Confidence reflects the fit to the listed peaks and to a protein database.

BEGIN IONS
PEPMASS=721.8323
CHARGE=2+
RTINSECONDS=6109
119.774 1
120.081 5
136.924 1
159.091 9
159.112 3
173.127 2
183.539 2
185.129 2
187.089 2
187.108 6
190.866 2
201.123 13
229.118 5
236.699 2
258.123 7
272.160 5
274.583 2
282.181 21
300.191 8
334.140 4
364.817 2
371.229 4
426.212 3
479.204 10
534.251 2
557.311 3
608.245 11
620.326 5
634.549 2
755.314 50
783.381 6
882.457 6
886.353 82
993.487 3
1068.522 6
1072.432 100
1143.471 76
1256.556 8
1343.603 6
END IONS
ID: VSIAWMFESC[Carbamidomethyl]GR [near certain, 99%]
PTMs: carbamidomethylation on C10
Monoisotopic mass: 1441.6482 Da
Mass error: +1.3 ppm
Intensity explained: 87%
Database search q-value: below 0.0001
Source protein: Alcohol dehydrogenase (adh, Q99W07)
Protein positions: 80-91
Taxon: Staphylococcus aureus
Residues whose order the peaks leave open: V1-S2, S9-R12
Fragment matches: imm F at 120.081; imm W at 159.091; a2 at 159.112; internal SI-CO at 173.127; internal IA at 185.129; b2 at 187.108; internal SI at 201.123; internal AW at 258.123; internal SIA at 272.160; b3-H2O at 282.181; b3 at 300.191; b4 at 371.229; y4 at 479.204; b5 at 557.311; y5 at 608.245; y6 at 755.314; y7 at 886.353; y8 at 1072.432; y9 at 1143.471; y10 at 1256.556

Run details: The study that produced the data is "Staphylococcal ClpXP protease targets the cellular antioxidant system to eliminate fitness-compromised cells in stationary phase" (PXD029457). Derived from Staphylococcus aureus. enzyme=trypsin. Spectra from Orbitrap Fusion Lumos.